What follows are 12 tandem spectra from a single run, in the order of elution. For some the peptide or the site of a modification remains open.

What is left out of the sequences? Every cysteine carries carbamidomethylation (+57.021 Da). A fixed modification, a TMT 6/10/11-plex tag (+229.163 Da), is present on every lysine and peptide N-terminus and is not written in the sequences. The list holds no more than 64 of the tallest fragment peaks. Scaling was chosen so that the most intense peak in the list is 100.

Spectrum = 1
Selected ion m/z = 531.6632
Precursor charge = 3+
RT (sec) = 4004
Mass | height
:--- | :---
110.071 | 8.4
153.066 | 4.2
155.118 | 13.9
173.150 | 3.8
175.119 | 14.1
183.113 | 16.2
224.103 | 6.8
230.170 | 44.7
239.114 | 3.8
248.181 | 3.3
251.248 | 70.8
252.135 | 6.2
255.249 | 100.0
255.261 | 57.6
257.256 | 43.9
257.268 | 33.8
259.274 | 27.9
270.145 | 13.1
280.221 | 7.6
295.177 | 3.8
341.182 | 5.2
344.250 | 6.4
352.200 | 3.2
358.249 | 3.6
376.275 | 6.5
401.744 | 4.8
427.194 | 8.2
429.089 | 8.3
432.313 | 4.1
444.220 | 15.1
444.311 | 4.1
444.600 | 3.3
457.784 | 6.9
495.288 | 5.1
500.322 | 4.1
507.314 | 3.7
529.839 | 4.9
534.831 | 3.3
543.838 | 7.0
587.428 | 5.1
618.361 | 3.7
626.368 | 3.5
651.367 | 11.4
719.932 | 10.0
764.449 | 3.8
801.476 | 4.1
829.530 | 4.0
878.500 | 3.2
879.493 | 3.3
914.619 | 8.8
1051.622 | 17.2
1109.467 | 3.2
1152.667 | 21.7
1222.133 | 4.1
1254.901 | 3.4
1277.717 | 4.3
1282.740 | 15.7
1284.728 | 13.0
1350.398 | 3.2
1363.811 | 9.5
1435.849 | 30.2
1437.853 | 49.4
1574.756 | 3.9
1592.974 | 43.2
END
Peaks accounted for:
376.28 y1 +K
507.31 y2 +M
651.37 y4 +GS
764.45 y5 +L
878.50 y7 +GG
587.43 b1 +K
358.25 b2++ +Q
829.53 b4 +GG
500.32 b6++ +LG
543.84 b7++ +S
534.83 b7-H2O++
1592.97 p
230.17 whole tag
Peptide call: KQGGLGSMK - 90%

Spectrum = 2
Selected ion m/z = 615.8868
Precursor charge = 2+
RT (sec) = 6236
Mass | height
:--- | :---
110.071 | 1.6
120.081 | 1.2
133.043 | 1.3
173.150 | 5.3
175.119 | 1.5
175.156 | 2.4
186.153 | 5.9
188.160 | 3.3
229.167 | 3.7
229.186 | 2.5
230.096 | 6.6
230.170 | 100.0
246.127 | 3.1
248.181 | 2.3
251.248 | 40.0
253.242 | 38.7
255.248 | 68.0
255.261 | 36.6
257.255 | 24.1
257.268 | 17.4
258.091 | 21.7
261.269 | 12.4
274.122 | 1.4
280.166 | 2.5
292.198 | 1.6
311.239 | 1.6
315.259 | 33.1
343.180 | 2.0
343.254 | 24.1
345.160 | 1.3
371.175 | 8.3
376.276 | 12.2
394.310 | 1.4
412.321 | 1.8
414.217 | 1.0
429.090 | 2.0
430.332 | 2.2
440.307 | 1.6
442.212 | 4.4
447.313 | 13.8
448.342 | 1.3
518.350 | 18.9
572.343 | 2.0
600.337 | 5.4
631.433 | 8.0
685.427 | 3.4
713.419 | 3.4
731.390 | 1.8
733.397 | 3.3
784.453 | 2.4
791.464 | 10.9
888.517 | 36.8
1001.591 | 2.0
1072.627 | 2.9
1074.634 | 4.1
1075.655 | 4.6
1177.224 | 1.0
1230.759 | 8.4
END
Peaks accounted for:
376.28 y1 +K
447.31 y2 +A
518.35 y3 +A
631.43 y4 +I
791.46 y5 +C
888.52 y6 +P
343.25 b1 +L
440.31 b2 +P
600.34 b3 +C
713.42 b4 +I
784.45 b5 +A
315.26 a1
572.34 a3
685.43 a4
1230.76 p
345.16 int(CIA)
371.18 int(PCI)
442.21 int(PCIA)
133.04 imm. C(cam)
230.17 whole tag
Peptide call: LPCIAAK - 99%

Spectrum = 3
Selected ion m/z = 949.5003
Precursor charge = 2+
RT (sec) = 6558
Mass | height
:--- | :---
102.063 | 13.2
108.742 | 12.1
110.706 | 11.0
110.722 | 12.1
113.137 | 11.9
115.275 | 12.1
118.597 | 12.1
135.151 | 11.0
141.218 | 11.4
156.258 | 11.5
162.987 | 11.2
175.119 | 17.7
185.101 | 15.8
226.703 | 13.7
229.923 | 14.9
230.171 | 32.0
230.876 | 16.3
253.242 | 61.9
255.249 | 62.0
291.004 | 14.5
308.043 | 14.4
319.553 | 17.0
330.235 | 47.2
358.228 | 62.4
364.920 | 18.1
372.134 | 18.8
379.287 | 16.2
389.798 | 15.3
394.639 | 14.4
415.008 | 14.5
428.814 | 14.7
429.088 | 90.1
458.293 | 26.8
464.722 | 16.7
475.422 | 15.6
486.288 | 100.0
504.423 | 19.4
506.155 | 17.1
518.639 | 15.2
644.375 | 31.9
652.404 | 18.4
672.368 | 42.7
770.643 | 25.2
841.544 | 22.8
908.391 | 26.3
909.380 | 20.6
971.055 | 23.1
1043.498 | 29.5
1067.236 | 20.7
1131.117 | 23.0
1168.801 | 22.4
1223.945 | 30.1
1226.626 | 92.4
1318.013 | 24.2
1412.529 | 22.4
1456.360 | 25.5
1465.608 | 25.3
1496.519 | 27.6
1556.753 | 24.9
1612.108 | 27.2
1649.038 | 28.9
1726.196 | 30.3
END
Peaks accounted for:
175.12 y1 +R
1226.63 y10
358.23 b1 +Q
486.29 b2 +Q
672.37 b3 +W
1043.50 b6 +PNC
330.24 a1
458.29 a2
644.38 a3
372.13 int(PNC)
230.17 whole tag
Peptide call: QQWPNCPTLQQIR - 90%

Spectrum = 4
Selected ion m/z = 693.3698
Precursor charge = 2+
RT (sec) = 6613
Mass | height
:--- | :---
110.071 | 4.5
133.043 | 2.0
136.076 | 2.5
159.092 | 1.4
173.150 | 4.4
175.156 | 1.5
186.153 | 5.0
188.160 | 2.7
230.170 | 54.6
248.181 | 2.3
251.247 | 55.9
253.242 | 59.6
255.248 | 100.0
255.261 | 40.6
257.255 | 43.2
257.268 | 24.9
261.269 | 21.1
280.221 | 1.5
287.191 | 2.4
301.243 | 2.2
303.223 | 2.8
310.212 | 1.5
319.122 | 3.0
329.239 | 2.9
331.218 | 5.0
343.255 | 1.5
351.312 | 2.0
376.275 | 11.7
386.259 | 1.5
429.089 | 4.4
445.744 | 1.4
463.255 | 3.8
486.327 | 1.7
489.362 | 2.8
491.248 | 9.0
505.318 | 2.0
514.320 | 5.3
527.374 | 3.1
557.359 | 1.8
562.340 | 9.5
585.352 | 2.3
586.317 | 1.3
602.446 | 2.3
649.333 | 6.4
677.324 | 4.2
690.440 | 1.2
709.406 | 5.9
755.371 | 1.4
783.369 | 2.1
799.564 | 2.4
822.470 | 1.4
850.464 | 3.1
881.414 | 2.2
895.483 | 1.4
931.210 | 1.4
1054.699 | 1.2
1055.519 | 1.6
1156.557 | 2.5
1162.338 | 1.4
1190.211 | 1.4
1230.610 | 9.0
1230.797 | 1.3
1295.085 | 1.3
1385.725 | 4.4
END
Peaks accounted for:
376.28 y1 +K
505.32 y2 +E
562.34 y3 +G
709.41 y4 +F
895.48 y5 +W
1055.52 y6 +C
331.22 b1 +T
491.25 b2 +C
677.32 b3 +W
881.41 b5 +FG
303.22 a1
463.26 a2
649.33 a3
1385.73 p
133.04 imm. C(cam)
159.09 imm. W
230.17 whole tag
Peptide call: TCWFGEK - 90%

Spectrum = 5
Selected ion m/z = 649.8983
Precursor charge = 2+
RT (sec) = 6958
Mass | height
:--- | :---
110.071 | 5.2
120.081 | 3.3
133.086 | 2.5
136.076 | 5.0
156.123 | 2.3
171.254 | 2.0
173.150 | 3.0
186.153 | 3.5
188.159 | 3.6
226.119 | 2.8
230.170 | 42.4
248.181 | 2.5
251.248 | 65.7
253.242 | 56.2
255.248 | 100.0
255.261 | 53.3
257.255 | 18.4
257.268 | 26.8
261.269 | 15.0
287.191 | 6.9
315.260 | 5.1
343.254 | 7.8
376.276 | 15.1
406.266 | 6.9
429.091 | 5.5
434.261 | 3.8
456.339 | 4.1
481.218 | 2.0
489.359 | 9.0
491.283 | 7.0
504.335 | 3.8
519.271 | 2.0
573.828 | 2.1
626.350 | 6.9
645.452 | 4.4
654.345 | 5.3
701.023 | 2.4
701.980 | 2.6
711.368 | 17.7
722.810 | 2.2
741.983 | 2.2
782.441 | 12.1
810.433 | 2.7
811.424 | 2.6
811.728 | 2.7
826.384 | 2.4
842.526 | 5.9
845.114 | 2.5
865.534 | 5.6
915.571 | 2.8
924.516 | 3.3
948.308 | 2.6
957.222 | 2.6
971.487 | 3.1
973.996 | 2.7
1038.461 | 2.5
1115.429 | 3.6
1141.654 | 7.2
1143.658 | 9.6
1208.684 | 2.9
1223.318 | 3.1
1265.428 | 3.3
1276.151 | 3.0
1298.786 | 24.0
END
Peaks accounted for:
376.28 y1 +K
489.36 y2 +L
645.45 y4 +GV
865.53 y6 +GY
287.19 b1 +G
434.26 b2 +F
491.28 b3 +G
654.35 b4 +Y
711.37 b5 +G
810.43 b6 +V
406.27 a2
626.35 a4
782.44 a6
1298.79 p
120.08 imm. F
136.08 imm. Y
230.17 whole tag
Peptide call: GFGYGVLK - 90%

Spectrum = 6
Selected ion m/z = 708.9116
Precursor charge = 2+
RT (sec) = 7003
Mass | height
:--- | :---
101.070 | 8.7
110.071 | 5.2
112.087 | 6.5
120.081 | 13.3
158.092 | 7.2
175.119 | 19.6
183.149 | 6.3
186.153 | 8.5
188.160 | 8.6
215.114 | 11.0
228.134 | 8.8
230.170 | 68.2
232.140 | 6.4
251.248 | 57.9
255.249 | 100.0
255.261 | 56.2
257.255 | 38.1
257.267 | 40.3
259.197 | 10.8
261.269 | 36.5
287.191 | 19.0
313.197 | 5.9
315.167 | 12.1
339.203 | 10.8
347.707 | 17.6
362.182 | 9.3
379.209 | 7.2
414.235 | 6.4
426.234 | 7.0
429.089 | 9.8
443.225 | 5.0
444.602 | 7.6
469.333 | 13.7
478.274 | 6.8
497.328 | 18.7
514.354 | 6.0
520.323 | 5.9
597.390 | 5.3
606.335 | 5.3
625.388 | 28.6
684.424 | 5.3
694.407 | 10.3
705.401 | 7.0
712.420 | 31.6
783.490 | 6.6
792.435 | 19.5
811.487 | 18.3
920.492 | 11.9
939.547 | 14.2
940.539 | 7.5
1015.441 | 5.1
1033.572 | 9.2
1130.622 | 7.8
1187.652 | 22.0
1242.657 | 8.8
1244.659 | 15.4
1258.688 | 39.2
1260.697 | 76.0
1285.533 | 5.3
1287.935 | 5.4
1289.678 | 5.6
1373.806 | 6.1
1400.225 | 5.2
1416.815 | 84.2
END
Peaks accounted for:
175.12 y1 +R
232.14 y2 +G
379.21 y3 +F
478.27 y4 +V
606.34 y5 +Q
705.40 y6 +V
792.44 y7 +S
920.49 y8 +Q
1033.57 y9 +L
1130.62 y10 +P
287.19 b1 +G
497.33 b3 +PL
625.39 b4 +Q
712.42 b5 +S
811.49 b6 +V
939.55 b7 +Q
158.09 y1-NH3
215.11 y2-NH3
362.18 y3-NH3
694.41 b5-H2O
259.20 a1
469.33 a3
597.39 a4
684.42 a5
783.49 a6
1416.82 p
315.17 int(QSV)
339.20 int(PLQ)
414.24 int(SVQV)
426.23 int(PLQS)
443.23 int(QSVQ)
101.07 imm. Q
112.09 imm. R-NH3
120.08 imm. F
230.17 whole tag
Peptide call: GPLQSVQVFGR - 99%

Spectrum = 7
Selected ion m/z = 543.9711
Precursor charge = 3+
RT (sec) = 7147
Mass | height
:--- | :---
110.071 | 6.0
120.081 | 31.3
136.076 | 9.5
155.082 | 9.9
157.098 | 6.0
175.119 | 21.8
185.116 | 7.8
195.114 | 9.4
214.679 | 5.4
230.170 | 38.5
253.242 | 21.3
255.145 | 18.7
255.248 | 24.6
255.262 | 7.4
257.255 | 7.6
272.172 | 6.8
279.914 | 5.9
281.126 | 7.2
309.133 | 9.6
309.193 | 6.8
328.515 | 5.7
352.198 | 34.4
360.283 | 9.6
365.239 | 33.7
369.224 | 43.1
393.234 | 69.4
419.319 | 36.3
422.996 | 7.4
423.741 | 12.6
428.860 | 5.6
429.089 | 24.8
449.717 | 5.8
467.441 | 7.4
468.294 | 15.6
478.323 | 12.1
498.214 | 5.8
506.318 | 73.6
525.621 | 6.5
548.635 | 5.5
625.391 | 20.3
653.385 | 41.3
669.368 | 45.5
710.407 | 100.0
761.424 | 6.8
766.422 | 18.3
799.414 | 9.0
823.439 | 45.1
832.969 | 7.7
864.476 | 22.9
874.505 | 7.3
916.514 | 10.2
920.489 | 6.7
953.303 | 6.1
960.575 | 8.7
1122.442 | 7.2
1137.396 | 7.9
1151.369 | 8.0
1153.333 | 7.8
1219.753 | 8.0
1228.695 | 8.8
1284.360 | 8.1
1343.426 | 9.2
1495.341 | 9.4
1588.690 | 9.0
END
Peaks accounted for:
175.12 y1 +R
272.17 y2 +P
369.22 y3 +P
185.12 y3++
468.29 y4 +V
669.37 y6 +SN
766.42 y7 +P
823.44 y8 +G
920.49 y9 +P
393.23 b1 +Y
506.32 b2 +L
653.39 b3 +F
710.41 b4 +G
864.48 b6 +PG
255.15 y2-NH3
352.20 y3-NH3
365.24 a1
478.32 a2
625.39 a3
155.08 int(GP)
195.11 int(PP)
120.08 imm. F
136.08 imm. Y
230.17 whole tag
Peptide call: YLFGPGPSNVPPR - 99%

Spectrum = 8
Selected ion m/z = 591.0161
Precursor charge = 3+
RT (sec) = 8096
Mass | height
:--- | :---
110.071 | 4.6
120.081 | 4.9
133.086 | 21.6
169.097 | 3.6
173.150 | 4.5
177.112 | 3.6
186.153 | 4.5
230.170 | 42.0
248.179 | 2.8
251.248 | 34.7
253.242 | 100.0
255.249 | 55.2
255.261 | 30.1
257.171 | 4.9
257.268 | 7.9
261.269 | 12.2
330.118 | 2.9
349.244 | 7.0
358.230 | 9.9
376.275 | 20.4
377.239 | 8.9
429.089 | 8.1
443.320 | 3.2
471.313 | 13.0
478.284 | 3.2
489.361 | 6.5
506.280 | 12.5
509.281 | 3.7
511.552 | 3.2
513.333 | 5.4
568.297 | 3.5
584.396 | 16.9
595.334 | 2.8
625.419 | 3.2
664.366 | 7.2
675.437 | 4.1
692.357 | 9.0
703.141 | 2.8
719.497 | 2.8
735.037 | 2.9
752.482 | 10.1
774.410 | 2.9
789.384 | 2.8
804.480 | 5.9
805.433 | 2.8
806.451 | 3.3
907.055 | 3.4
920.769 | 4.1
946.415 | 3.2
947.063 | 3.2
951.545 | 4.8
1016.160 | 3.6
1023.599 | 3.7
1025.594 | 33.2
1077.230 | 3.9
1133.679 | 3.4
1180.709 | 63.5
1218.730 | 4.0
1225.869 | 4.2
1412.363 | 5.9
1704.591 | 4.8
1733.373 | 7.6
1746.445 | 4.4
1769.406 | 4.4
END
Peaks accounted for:
376.28 y1 +K
513.33 y2 +H
257.17 y2++
358.23 b1 +Q
471.31 b2 +I
584.40 b3 +L
752.48 b5 +PA
443.32 a2
110.07 imm. H
120.08 imm. F
230.17 whole tag
Peptide call: QILPALMFDHK - 90%

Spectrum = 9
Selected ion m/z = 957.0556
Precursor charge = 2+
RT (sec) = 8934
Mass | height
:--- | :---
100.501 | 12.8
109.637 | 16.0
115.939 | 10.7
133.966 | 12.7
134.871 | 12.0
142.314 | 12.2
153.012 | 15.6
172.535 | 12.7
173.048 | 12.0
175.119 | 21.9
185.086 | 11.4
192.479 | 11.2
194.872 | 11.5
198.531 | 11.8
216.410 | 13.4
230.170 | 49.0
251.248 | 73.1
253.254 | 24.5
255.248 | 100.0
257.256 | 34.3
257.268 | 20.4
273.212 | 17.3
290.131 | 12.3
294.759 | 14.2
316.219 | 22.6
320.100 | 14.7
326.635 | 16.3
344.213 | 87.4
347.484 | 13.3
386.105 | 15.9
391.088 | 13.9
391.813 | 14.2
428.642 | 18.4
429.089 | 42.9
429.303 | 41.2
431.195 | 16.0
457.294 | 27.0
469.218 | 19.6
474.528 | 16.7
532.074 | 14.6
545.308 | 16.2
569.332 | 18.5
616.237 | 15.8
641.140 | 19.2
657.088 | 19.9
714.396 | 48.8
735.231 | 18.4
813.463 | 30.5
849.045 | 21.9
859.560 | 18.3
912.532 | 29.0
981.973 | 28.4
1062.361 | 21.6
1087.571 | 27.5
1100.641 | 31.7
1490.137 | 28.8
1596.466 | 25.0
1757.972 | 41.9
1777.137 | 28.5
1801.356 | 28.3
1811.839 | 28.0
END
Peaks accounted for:
175.12 y1 +R
1100.64 y12
344.21 b1 +N
457.29 b2 +I
714.40 b5 +AGE
813.46 b6 +V
912.53 b7 +V
316.22 a1
429.30 a2
230.17 whole tag
Peptide call: NIAGEVVLITGAGSGIGR - 90%

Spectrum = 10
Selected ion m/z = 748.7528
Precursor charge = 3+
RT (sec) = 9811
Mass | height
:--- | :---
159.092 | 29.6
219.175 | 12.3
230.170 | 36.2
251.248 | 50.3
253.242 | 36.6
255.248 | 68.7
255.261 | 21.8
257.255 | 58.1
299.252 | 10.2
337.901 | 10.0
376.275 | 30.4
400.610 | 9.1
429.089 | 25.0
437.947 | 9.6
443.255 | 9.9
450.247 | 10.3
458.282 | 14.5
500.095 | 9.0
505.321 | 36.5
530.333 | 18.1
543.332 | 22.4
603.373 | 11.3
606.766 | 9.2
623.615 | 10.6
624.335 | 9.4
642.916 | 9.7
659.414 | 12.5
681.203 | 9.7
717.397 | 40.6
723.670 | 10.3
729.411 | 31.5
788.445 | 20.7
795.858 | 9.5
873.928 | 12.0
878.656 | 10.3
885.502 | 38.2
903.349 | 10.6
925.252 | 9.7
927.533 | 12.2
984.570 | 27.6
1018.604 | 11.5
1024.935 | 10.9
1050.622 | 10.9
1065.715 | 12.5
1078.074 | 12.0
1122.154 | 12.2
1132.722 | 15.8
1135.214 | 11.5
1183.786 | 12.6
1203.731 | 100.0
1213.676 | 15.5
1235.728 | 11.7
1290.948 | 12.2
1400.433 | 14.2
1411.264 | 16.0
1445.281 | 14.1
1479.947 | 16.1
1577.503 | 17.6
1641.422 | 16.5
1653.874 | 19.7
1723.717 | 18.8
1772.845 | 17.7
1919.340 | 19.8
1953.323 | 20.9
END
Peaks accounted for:
376.28 y1 +K
505.32 y2 +E
788.45 y4 +WP
543.33 b3 +LAE
729.41 b4 +W
885.50 b6 +VG
984.57 b7 +V
159.09 imm. W
230.17 whole tag
Peptide call: LAEWVGVQSVSAWPEK - 90%

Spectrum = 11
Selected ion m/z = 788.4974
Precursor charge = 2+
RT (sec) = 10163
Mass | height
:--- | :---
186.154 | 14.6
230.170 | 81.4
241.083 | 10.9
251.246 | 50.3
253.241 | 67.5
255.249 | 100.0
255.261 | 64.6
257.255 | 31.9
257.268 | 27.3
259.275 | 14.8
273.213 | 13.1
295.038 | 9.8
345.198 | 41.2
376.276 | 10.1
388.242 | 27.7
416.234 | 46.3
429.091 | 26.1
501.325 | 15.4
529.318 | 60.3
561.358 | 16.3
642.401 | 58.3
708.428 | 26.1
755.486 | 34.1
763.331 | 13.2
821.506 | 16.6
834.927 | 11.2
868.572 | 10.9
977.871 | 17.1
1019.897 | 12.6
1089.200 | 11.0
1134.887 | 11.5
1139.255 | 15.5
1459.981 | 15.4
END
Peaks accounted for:
376.28 y1 +K
561.36 y3 +AN
708.43 y4 +F
821.51 y5 +I
345.20 b1 +D
416.23 b2 +A
529.32 b3 +I
642.40 b4 +I
755.49 b5 +L
868.57 b6 +I
388.24 a2
501.33 a3
230.17 whole tag
Peptide call: DAIILIFANK - 99%

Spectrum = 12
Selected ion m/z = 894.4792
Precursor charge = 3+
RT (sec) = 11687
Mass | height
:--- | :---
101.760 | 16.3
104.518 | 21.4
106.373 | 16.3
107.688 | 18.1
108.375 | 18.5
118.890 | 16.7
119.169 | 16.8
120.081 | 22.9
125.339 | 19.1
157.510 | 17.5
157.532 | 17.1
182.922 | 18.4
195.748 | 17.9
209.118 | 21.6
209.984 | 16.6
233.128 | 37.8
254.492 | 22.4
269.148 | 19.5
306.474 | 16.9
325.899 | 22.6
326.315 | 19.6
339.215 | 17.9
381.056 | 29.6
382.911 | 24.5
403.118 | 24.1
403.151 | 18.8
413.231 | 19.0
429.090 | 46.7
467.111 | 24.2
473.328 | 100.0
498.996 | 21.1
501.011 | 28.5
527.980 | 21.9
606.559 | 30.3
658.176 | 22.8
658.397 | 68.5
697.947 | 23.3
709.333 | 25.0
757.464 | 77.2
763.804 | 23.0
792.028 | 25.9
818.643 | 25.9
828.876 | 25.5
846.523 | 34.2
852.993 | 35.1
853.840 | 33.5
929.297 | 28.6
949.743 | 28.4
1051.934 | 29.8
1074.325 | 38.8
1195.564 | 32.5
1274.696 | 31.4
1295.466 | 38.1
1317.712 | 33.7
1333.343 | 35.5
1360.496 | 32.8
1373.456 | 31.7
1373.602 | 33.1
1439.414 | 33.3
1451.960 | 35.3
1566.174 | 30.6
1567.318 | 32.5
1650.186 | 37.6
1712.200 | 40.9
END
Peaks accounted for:
473.33 y2 +PK
846.52 y5 +PYL
658.40 b4
757.46 b5 +V
120.08 imm. F
Peptide call: VDTLVFATGYNYDFPYLPK - 60% or something unlisted - 40%

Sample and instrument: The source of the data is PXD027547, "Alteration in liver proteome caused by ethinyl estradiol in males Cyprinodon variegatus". Material from Cyprinodon variegatus was analysed. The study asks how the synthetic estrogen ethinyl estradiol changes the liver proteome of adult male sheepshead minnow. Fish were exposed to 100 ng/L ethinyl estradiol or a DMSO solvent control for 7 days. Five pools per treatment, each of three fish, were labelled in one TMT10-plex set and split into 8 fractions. Sample details: run type: fraction series; material: liver; sex: male; TMT mix: 5 ethinyl estradiol 100 ng/L pools and 5 solvent control (DMSO) pools; time: 7 days exposure. The digestion used trypsin. For these measurements the instrument was LTQ Orbitrap Elite.